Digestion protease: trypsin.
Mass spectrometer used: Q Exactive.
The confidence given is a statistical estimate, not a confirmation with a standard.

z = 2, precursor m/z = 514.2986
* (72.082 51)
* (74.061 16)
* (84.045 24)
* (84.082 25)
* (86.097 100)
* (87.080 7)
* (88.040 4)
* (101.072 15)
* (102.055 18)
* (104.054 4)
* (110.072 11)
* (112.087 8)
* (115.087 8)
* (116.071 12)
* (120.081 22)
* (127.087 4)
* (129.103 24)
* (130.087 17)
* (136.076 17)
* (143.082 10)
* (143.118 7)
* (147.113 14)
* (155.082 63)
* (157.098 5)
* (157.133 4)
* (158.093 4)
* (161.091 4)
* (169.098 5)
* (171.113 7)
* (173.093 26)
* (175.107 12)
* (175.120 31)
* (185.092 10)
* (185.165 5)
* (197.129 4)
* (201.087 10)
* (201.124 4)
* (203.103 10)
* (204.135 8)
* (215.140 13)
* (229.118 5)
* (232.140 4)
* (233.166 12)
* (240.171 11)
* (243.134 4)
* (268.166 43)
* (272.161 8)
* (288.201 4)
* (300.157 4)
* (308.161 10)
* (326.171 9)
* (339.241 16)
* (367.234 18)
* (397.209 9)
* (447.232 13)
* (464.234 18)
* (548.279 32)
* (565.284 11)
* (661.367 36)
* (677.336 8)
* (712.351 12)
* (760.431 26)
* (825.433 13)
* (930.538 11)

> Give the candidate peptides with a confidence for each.
PGIVITGASGR
Assignment confidence: 99%
Lower-ranked matches: none found

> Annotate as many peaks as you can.
imm L/I at 86.097 | b(2) at 155.082 | imm V at 72.082 | b(3) at 268.166 | y(7) at 661.367 | y(6) at 548.279 | y(1) at 175.120 | y(8) at 760.431 | b(4) at 367.234 | imm T at 74.061 | a(4) at 339.241 | internal-IT at 215.140 | y(5) at 447.232 | a(3) at 240.171 | y(10) at 930.538 | internal-ITG at 272.161 | imm R-NH3 at 112.087 | internal-GI at 171.113 | internal-GI-CO at 143.118 | internal-IT-H2O at 197.129 | y(2) at 232.140 | a(2) at 127.087 | y(1)-NH3 at 158.093

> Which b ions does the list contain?
b2, b3 and b4.